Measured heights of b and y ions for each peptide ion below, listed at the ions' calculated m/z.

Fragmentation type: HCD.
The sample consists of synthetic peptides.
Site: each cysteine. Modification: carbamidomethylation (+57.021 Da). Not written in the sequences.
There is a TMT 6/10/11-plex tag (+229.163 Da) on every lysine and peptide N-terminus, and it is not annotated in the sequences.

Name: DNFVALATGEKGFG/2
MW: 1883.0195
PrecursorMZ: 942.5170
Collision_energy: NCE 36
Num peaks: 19
345.1971 77 b1
459.2401 47 b2
606.3085 98 b3
637.3871 45 y4
705.3769 81 b4
766.4297 9 y5
776.4140 100 b5
802.9561 17 b11(2+)
823.4511 30 y6
831.4668 9 b12(2+)
889.4981 43 b6
924.4988 43 y7
960.5352 30 b7
995.5359 47 y8
1061.5829 9 b8
1108.6200 30 y9
1179.6571 43 y10
1247.6470 13 b10
1278.7255 19 y11

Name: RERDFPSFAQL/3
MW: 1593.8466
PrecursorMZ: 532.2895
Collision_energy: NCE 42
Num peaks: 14
132.1019 54 y1
260.1605 3 y2
336.2112 17 b3(2+)
386.2713 13 b1
393.7246 85 b4(2+)
467.2588 26 b5(2+)
515.3139 14 b2
515.7852 24 b6(2+)
559.3012 100 b7(2+)
632.8354 75 b8(2+)
668.3540 32 b9(2+)
671.4150 3 b3
732.3833 8 b10(2+)
786.4420 11 b4

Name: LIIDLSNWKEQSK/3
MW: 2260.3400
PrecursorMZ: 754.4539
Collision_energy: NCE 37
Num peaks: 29
343.2543 100 b1
376.2757 24 y1
456.3383 67 b2
463.3078 29 y2
539.3370 18 y5(2+)
569.4224 28 b3
591.3663 30 y3
632.3767 30 y6(2+)
684.4493 100 b4
689.3982 18 y7(2+)
720.4089 45 y4
732.9142 24 y8(2+)
771.4764 26 b9(2+)
789.4562 93 y9(2+)
797.5334 17 b5
835.9977 22 b10(2+)
846.9697 38 y10(2+)
884.5654 15 b6
900.0270 13 b11(2+)
903.5117 55 y11(2+)
943.5430 7 b12(2+)
960.0538 62 y12(2+)
998.6083 18 b7
1077.6669 15 y5
1184.6876 7 b8
1263.7461 6 y6
1377.7891 7 y7
1464.8210 9 y8
1692.9321 4 y10